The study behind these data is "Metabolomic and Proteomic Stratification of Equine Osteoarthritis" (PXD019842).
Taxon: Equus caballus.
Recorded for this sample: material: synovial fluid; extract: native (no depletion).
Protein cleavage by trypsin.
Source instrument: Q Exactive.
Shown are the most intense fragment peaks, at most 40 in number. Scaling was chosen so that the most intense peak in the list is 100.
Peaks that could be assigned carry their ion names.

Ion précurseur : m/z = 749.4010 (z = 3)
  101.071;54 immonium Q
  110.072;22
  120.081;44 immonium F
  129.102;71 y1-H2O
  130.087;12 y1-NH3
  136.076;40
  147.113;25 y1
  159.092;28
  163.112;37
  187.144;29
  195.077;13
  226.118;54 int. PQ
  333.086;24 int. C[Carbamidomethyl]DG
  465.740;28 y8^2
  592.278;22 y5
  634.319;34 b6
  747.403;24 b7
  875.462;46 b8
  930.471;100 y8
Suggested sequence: KESAFALQVQTIPQIC[Carbamidomethyl]DGLK
Conf.: 90%
Error: +1.6 ppm
Bond coverage: 6 of 19